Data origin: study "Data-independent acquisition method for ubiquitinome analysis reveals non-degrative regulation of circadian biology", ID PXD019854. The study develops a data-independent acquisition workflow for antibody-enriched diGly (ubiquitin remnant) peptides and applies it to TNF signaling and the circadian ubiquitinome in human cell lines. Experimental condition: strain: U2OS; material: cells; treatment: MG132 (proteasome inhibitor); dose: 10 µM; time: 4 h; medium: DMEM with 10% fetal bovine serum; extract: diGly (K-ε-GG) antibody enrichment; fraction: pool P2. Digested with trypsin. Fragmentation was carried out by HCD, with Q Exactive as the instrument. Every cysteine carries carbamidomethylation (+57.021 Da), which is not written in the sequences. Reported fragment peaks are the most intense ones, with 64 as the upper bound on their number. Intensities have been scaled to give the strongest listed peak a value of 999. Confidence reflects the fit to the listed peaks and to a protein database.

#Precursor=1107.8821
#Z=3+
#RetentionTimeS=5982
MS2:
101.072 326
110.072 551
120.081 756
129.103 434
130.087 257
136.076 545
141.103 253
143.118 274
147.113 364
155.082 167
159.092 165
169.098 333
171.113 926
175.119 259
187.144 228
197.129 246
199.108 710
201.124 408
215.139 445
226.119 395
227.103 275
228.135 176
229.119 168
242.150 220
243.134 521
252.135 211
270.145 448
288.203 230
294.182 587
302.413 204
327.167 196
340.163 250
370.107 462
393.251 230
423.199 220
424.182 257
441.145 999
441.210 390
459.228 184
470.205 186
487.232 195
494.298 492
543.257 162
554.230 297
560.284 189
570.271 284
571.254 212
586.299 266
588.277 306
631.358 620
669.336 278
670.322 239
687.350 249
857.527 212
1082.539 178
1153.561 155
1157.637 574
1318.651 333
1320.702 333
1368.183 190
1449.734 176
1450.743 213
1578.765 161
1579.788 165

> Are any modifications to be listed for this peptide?
Yes, the following: a diglycine remnant of ubiquitin on K13.

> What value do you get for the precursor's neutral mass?
It comes to 3320.624 Da, via (m/z − 1.00728) × 3.

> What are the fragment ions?
147.113 → y1
294.182 → y2
393.251 → y3
197.129 → y3^2
494.298 → y4
631.358 → y5
857.527 → y7
1157.637 → y10
1320.702 → y11
1449.734 → y12
199.108 → b2
270.145 → b3
327.167 → b4
441.210 → b5
588.277 → b6
687.350 → b7
129.103 → y1-H2O
130.087 → y1-NH3
252.135 → b3-H2O
423.199 → b5-H2O
424.182 → b5-NH3
570.271 → b6-H2O
571.254 → b6-NH3
669.336 → b7-H2O
670.322 → b7-NH3
171.113 → a2
242.150 → a3
560.284 → a6
141.103 → int(PA-CO)
169.098 → int(PA)
187.144 → int(TL-CO)
201.124 → int(VT)
215.139 → int(TL)
226.119 → int(PAG)
229.119 → int(DL)
243.134 → int(LE)
340.163 → int(PAGN)
487.232 → int(PAGNF)
586.299 → int(PAGNFV)
101.072 → imm(Q)
110.072 → imm(H)
120.081 → imm(F)
136.076 → imm(Y)
1450.743 → y12 13C

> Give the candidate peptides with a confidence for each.
TPAGNFVTLEEGK(gg)GDLEEYGQDLLHTVFK
Probability correct: 99%